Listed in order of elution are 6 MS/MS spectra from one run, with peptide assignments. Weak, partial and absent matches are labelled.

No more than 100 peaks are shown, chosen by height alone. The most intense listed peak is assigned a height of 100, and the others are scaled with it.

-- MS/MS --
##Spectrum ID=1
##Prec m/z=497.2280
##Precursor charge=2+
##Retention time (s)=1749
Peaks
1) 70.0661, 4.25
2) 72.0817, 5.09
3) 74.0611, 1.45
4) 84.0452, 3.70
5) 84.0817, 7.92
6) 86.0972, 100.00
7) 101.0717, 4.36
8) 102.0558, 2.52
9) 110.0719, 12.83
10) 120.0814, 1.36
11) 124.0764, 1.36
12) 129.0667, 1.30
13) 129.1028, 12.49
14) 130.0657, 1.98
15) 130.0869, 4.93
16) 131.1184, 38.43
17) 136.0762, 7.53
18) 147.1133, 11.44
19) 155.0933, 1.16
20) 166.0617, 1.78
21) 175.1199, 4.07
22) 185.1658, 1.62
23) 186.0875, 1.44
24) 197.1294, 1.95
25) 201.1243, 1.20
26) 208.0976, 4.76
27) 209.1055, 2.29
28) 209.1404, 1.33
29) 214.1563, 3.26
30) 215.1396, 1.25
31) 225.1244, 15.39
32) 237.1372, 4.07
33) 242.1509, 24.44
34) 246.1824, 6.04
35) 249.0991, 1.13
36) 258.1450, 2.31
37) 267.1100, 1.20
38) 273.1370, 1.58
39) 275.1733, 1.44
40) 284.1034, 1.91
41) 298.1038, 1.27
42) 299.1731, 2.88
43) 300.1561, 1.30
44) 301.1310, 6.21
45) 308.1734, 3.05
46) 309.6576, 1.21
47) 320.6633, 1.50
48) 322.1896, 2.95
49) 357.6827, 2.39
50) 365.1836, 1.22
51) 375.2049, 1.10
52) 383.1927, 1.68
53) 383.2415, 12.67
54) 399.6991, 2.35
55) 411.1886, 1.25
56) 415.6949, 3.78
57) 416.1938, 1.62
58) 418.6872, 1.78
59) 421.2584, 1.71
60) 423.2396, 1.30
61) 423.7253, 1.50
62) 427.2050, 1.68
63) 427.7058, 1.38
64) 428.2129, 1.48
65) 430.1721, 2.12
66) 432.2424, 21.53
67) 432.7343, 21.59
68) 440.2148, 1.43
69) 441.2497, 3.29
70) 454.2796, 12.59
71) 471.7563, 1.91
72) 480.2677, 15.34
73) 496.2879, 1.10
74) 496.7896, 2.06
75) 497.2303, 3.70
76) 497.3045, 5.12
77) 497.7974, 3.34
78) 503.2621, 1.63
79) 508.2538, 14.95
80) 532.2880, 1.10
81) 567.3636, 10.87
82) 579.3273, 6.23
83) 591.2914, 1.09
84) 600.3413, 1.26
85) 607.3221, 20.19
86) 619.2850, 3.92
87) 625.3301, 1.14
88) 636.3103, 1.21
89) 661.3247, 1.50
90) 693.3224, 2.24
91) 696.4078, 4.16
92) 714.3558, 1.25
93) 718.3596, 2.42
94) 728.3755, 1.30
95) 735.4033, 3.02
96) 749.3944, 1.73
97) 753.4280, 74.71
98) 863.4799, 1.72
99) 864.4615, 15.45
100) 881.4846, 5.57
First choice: YHEAW(diox)QK
Estimated confidence: low
Assigned peaks: imm(E-H2O) at 84.05, imm(K-NH3) at 84.08, imm(Q) at 101.07, imm(E) at 102.06, imm(H) at 110.07, y1-H2O at 129.10, y1-NH3 at 130.09, imm(Y) at 136.08, y1 at 147.11, y2-NH3 at 258.15, a2 at 273.14, y2 at 275.17, b2 at 301.13, y6^2+ at 415.69, y6^2+ isotope at 416.19, b3 at 430.17, parent^2+ at 497.23, y5 at 693.32

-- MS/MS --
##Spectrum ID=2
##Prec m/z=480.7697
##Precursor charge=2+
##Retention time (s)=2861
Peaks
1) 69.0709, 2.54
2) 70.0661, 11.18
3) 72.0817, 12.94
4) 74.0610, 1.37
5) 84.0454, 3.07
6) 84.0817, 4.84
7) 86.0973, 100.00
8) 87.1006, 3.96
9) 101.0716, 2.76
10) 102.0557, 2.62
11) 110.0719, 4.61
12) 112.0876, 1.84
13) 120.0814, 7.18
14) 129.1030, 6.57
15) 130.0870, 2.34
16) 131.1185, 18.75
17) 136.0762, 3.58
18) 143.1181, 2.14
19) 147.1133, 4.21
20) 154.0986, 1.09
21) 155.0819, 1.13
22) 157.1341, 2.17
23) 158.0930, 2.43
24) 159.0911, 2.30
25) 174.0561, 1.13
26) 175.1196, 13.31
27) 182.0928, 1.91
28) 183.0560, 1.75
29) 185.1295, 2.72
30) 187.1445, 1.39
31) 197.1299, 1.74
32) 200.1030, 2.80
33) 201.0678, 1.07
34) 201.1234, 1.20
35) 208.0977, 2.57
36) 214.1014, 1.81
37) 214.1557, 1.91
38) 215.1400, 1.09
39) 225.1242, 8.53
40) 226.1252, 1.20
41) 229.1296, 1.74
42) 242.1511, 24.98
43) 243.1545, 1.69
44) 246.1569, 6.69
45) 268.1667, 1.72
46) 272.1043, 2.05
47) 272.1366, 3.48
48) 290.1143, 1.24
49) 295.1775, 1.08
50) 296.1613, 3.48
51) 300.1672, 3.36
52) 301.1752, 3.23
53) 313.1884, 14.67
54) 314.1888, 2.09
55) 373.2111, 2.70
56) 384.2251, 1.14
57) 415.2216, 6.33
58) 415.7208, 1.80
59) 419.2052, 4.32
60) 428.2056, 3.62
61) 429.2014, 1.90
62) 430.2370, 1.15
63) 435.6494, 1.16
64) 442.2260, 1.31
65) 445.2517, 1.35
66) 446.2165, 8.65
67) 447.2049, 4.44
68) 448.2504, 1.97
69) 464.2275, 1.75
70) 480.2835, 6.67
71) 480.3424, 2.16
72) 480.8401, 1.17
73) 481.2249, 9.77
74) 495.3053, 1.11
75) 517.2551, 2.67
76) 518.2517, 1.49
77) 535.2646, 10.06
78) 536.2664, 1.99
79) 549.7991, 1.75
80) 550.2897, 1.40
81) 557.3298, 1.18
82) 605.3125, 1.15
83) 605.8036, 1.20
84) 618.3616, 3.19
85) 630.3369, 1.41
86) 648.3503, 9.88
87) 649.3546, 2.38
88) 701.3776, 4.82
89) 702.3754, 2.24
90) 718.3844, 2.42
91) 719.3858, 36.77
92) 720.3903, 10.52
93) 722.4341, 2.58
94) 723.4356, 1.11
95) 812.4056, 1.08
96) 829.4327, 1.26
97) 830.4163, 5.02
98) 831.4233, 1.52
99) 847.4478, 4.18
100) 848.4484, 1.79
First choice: IQAIAW(diox)AR
Estimated confidence: high
Modified residues: dioxidation on W6; Molecular formula: C43H69N13O12; Intensity explained: 62%; Protein: CTP synthase 1 (CTPS1, P17812); Protein positions: 382-389; Species: Homo sapiens; Residues the ladder does not order: none
Assigned peaks: imm(Q-NH3) at 84.05, imm(L/I) at 86.10, imm(L/I) isotope at 87.10, imm(Q) at 101.07, imm(R-NH3) at 112.09, int AI-CO at 157.13, y1-NH3 at 158.09, imm(W) at 159.09, y1 at 175.12, int AI at 185.13, int QA at 200.10, a2 at 214.16, b2-NH3 at 225.12, b2-NH3 isotope at 226.13, y2-NH3 at 229.13, b2 at 242.15, b2 isotope at 243.15, y2 at 246.16, int AW(diox) at 290.11, b3-H2O at 295.18, b3-NH3 at 296.16, b3 at 313.19, b3 isotope at 314.19, int QAIA at 384.23, y3-H2O at 446.22, y3-NH3 at 447.20, y3 at 464.23, y4-H2O at 517.26, y4 at 535.26, y4 isotope at 536.27, y5 at 648.35, y5 isotope at 649.35, y6 at 719.39, y6 isotope at 720.39, y7-NH3 at 830.42, y7-NH3 isotope at 831.42, y7 at 847.45, y7 isotope at 848.45

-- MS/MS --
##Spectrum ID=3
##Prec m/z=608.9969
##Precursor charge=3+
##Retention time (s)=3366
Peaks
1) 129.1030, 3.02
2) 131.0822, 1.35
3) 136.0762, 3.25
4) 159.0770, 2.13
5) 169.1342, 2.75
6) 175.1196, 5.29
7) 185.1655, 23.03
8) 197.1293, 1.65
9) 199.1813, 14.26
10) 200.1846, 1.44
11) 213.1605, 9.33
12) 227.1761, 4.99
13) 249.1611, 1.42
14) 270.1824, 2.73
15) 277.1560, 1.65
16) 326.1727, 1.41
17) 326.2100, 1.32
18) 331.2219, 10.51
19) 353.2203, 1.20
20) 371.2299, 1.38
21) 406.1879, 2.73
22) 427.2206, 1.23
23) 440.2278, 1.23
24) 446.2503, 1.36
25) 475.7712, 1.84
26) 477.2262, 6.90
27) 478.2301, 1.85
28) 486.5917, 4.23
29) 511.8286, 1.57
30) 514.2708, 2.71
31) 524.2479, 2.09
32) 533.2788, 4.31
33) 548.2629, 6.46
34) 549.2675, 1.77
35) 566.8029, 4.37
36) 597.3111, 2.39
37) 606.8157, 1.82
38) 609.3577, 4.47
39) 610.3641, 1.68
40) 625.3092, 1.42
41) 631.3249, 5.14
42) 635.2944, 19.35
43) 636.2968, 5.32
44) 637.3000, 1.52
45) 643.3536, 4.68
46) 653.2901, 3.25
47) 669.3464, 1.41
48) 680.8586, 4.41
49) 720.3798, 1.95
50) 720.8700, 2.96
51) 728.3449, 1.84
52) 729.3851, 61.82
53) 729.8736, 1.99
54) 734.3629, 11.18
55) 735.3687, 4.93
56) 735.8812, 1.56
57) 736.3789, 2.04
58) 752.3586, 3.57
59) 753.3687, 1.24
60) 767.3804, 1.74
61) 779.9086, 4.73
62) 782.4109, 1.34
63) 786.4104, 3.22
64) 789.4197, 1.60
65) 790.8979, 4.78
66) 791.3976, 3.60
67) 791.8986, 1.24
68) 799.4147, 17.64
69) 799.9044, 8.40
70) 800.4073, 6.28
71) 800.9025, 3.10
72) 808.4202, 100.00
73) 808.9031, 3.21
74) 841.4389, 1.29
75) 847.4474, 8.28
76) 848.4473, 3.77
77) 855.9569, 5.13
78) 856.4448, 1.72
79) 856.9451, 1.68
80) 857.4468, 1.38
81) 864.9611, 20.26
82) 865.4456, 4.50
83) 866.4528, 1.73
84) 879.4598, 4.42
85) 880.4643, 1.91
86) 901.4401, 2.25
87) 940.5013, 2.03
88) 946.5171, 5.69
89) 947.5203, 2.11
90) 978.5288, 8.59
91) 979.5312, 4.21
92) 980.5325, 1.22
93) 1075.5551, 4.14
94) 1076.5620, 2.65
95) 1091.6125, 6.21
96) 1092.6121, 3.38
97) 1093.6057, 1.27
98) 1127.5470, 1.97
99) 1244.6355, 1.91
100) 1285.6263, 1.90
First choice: LIEGLSHEVIVSAAC(pam)GR
Estimated confidence: moderate
Assigned peaks: y1 at 175.12, a2 at 199.18, a2 isotope at 200.18, b2 at 227.18, int IVSA at 371.23, y3 at 406.19, y4 at 477.23, y4 isotope at 478.23, y5 at 548.26, y5 isotope at 549.27, y11^2+ at 606.82, y6 at 635.29, y6 isotope at 636.30, y6 2nd isotope at 637.30, y7 at 734.36, y7 isotope at 735.37, y7 2nd isotope at 736.38, y15-H2O^2+ at 790.90, y15-H2O^2+ isotope at 791.40, y15-H2O^2+ 2nd isotope at 791.90, y15^2+ at 799.90, y15^2+ isotope at 800.41, y15^2+ 2nd isotope at 800.90, y8 at 847.45, y8 isotope at 848.45, y16^2+ at 856.44, y16^2+ isotope at 856.95, y16^2+ 2nd isotope at 857.45, b8 at 879.46, b8 isotope at 880.46, y9 at 946.52, y9 isotope at 947.52, b9 at 978.53, b9 isotope at 979.53, b9 2nd isotope at 980.53, y10 at 1075.56, y10 isotope at 1076.56, b10 at 1091.61, b10 isotope at 1092.61, b10 2nd isotope at 1093.61

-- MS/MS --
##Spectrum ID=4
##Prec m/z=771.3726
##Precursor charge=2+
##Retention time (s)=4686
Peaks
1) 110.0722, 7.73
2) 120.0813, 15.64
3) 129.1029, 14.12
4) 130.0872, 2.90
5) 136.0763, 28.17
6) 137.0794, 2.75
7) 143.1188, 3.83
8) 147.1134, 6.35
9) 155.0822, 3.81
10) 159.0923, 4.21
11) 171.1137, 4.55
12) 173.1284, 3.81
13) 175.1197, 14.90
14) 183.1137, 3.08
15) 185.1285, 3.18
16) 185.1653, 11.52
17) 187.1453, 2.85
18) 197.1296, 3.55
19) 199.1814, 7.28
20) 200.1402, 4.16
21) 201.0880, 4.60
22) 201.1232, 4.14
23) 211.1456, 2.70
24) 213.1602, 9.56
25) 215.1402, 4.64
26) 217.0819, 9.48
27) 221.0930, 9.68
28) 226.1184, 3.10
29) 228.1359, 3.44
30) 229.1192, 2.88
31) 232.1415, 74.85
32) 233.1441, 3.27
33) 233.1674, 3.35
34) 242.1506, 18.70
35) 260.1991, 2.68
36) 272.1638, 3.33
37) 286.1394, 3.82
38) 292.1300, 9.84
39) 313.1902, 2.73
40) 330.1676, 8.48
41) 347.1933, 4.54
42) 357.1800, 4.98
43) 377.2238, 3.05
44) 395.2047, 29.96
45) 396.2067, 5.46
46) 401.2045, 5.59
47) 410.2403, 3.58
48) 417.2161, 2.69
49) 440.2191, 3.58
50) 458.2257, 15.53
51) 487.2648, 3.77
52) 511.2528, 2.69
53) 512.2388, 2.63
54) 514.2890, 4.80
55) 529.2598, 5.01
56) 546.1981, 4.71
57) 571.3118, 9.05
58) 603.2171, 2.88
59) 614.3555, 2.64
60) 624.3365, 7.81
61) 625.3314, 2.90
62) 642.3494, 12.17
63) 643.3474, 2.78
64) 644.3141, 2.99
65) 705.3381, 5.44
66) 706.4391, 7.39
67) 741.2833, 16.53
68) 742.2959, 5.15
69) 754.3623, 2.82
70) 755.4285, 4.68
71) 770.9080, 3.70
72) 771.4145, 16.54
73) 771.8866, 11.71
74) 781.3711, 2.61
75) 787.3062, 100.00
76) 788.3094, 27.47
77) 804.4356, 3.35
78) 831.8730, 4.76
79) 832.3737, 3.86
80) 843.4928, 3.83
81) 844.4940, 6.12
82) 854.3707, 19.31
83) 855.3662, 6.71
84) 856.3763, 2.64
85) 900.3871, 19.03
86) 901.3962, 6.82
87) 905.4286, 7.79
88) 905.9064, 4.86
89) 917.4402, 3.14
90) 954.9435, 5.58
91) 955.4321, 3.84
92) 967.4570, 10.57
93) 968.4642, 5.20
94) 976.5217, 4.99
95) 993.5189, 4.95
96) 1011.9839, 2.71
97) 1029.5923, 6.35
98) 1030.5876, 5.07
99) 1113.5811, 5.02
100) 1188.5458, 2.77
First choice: TDIQIALPSGC(triox)YGR
Estimated confidence: high
Modified residues: trioxidation on C11; Molecular formula: C64H104N18O24S; Intensity explained: 54%; Protein: Deoxyuridine 5'-triphosphate nucleotidohydrolase, mitochondrial (DUT, P33316); Protein positions: 156-169; Species: Homo sapiens; Residues the ladder does not order: T1-D2, P8-S9
Assigned peaks: imm(Y) at 136.08, imm(Y) isotope at 137.08, y1 at 175.12, int IA at 185.13, int DI-CO at 201.12, int LP at 211.15, b2 at 217.08, int YG at 221.09, int DI at 229.12, y2 at 232.14, y2 isotope at 233.14, int IQ at 242.15, int QIA at 313.19, b3 at 330.17, int DIQ at 357.18, y3 at 395.20, y3 isotope at 396.21, b4-H2O at 440.22, b4 at 458.23, y4 at 546.20, b5 at 571.31, y5 at 603.22, a6 at 614.36, b6-H2O at 624.34, b6-NH3 at 625.33, b6 at 642.35, b6 isotope at 643.35, b7 at 755.43, y7 at 787.31, y7 isotope at 788.31, y8 at 900.39, y8 isotope at 901.40

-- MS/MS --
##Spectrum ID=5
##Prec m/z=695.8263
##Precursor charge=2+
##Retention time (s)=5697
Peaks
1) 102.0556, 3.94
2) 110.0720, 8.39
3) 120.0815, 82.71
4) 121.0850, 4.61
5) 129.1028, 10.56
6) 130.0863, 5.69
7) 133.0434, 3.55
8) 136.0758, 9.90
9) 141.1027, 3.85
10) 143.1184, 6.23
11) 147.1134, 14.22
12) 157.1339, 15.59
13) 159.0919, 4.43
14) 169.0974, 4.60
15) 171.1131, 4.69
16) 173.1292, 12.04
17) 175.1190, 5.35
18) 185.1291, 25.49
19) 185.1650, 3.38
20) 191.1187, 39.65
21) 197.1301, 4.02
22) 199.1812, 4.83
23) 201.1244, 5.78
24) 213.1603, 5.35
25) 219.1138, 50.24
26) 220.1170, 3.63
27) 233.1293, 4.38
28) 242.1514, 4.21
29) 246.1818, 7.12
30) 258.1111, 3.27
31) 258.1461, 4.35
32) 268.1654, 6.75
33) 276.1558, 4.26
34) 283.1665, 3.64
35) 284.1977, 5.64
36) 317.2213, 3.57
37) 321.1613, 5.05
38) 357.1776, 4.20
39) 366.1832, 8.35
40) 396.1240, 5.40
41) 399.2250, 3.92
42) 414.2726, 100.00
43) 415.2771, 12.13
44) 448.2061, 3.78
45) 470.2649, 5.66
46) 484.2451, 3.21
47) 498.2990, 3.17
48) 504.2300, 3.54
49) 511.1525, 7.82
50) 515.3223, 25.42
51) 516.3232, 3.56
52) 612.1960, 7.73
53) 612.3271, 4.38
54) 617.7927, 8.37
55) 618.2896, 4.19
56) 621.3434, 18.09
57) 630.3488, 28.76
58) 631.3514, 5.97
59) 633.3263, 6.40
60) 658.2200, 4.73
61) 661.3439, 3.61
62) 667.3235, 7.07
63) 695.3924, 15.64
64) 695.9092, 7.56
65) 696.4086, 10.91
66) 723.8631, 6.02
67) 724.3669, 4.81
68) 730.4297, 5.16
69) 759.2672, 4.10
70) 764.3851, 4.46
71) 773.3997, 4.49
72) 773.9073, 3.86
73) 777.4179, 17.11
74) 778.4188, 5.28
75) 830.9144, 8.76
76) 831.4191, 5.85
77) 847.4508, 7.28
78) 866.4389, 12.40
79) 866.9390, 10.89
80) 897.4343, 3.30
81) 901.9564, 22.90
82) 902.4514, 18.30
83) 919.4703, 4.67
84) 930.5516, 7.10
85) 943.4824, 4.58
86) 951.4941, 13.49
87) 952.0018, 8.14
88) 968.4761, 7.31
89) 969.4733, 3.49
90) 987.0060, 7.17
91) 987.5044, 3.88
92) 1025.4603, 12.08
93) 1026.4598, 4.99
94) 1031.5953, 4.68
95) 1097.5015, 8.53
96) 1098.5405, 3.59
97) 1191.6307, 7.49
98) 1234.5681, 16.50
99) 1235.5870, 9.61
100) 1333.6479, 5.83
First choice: AFFPC(triox)FDTPAVK
Estimated confidence: high
Modified residues: trioxidation on C5; Molecular formula: C65H91N13O19S; Intensity explained: 50%; Protein: Aminopeptidase B (RNPEP, Q9H4A4); Protein positions: 177-188; Species: Homo sapiens; Residues the ladder does not order: A1-F2, P4-C5
Assigned peaks: imm(F) at 120.08, imm(F) isotope at 121.09, y1-H2O at 129.10, y1-NH3 at 130.09, int PA-CO at 141.10, int AV-CO at 143.12, y1 at 147.11, int PA at 169.10, int AV at 171.11, a2 at 191.12, b2 at 219.11, b2 isotope at 220.12, y2 at 246.18, int PAV at 268.17, y3 at 317.22, b3 at 366.18, int FPC(triox) at 396.12, y4 at 414.27, y4 isotope at 415.28, y5-NH3 at 498.30, y9-H2O^2+ at 504.23, int PC(triox)FD at 511.15, y5 at 515.32, y5 isotope at 516.32, int PC(triox)FDT at 612.20, y6 at 630.35, y6 isotope at 631.35, y7 at 777.42, y7 isotope at 778.42, y9 at 1025.46, y9 isotope at 1026.46

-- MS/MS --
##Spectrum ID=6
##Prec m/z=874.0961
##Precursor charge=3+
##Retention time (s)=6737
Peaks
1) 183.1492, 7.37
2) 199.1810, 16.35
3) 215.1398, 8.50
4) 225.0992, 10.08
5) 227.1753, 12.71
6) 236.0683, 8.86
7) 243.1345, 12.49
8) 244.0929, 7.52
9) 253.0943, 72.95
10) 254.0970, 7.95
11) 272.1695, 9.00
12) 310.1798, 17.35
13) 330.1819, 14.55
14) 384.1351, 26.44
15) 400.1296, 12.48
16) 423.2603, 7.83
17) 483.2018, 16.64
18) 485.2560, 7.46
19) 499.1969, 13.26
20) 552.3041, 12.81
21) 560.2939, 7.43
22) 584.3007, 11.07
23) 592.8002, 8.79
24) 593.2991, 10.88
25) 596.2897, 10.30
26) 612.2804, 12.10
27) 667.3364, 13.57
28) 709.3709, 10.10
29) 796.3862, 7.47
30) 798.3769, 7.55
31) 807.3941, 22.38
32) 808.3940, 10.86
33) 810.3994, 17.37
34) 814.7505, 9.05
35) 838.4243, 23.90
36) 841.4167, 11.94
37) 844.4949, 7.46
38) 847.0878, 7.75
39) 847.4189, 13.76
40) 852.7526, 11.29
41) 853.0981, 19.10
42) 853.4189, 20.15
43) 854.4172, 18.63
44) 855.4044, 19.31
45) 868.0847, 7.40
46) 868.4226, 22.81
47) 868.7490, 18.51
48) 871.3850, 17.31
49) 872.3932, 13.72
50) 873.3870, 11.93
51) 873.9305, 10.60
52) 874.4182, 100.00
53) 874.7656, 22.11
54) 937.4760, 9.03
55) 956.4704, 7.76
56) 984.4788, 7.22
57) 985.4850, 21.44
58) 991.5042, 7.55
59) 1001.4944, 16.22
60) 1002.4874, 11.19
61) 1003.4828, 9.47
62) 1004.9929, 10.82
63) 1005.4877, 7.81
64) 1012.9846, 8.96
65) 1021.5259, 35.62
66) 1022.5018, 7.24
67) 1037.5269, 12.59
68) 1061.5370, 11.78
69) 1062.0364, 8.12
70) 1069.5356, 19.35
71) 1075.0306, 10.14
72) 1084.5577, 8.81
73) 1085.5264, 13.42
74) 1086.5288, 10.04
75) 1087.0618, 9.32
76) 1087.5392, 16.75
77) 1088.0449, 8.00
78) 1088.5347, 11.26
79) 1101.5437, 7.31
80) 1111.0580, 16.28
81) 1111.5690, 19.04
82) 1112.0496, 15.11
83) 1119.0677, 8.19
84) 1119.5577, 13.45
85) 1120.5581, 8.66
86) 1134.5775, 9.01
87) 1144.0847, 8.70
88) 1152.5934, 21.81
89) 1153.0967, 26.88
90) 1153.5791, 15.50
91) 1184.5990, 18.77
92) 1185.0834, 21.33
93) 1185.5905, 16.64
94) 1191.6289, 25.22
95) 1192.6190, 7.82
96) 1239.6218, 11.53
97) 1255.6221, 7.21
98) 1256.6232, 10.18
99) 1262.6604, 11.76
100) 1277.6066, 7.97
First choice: unknown

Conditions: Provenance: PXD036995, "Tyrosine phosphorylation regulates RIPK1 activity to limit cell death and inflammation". The sample was obtained from Homo sapiens. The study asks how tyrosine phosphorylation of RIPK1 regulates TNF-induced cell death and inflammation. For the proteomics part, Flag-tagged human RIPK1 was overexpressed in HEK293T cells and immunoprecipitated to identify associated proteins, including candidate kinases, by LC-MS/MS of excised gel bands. Conditions of this sample: strain: HEK293T; material: cells; genotype: overexpression of Flag-tagged human RIPK1; treatment: anti-Flag pull-down of Flag-RIPK1; extract: anti-Flag immunoprecipitate, in-gel tryptic digest. Digestion protease: trypsin. Tandem mass spectra were obtained on Orbitrap Fusion by means of HCD fragmentation.